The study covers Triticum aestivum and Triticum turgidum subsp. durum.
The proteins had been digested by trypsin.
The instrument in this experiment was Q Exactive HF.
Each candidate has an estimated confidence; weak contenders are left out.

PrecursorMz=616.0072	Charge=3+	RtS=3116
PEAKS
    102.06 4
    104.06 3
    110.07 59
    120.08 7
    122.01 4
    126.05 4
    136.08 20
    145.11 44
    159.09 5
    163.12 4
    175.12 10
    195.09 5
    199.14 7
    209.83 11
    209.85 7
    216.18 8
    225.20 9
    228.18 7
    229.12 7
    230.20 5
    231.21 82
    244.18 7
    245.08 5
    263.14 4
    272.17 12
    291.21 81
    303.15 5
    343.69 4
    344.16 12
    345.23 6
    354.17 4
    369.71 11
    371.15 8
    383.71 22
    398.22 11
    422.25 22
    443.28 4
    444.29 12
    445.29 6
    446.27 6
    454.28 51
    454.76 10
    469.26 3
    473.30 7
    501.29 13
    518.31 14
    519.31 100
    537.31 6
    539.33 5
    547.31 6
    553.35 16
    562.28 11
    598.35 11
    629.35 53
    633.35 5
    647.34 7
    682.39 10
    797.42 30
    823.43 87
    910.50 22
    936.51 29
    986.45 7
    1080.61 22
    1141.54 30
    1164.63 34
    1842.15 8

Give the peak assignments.
* 291.21 = y1+ +K(itraq4)
* 454.28 = y2+ +Y
* 553.35 = y3+ +V
* 682.39 = y4+ +E
* 797.42 = y5+ +D
* 910.50 = y6+ +L
* 1080.61 = y8+ +GL
* 501.29 = b3+ +(itraq4)-LGW
* 629.35 = b4+ +Q
* 383.71 = b5++ +H
* 823.43 = b6+ +G
* 936.51 = b7+ +L
* 1164.63 = b9+ +LD
* 647.34 = b10++ +E
* 230.20 = a1+
* 473.30 = a3+
* 195.09 = int HG
* 229.12 = int LD
* 245.08 = int DE
* 102.06 = imm(E)
* 110.07 = imm(H)
* 136.08 = imm(Y)
* 159.09 = imm(W)
* 145.11 = whole tag

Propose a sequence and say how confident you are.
{"(itraq4)-LGWQHGLLDEVYK(itraq4)": "high"}

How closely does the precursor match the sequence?
Calculated m/z 616.0082 implies an error of -1.7 ppm.

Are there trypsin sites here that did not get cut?
Missed cleavages: none.

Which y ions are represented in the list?
y1, y2, y3, y4, y5, y6 and y8.

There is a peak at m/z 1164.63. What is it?
The annotation at m/z 1164.63 is b9+, which stands for the first 9 residues (LGWQHGLLD), charge 1+.